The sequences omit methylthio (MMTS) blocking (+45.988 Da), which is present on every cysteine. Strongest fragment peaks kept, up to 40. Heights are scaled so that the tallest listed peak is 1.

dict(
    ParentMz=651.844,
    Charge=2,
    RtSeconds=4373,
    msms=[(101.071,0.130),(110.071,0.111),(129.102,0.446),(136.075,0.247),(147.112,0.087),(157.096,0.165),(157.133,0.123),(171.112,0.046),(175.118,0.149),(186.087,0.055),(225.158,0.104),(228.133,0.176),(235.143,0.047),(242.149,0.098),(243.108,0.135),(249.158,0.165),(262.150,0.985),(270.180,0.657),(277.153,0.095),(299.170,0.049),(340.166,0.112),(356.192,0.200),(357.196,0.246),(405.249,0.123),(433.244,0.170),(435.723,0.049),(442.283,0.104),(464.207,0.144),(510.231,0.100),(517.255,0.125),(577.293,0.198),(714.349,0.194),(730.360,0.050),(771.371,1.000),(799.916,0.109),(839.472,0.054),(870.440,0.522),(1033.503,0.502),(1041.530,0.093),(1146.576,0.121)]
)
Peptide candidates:
- GVIYVGHLSDSR	near certain
Mods: none | Molecular formula: C57H91N17O18 | Monoisotopic mass: 1301.6728 Da | Backbone bonds with an ion: 9 of 11 | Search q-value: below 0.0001 | Order not shown by the fragments: G1-V2, S9-D10
Fragment ions:
| m/z | ion |
|---|---|
| 110.071 | H immonium |
| 129.102 | a2 |
| 136.075 | Y immonium |
| 157.096 | b2 |
| 175.118 | y1 |
| 249.158 | int IY-CO |
| 262.150 | y2 |
| 270.180 | b3 |
| 277.153 | int IY |
| 405.249 | a4 |
| 433.244 | b4 |
| 435.723 | y8²⁺ |
| 464.207 | y4 |
| 517.255 | y9²⁺ |
| 577.293 | y5 |
| 714.349 | y6 |
| 771.371 | y7 |
| 839.472 | b8 |
| 870.440 | y8 |
| 1033.503 | y9 |
| 1041.530 | b10 |
| 1146.576 | y10 |

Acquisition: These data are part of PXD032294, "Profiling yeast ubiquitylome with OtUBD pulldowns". Species: Saccharomyces cerevisiae. The sample: material: whole cell lysate, affinity pulldown eluate; medium: YPD; time: mid-exponential phase. Digested with trypsin. The measurements were made on Q Exactive.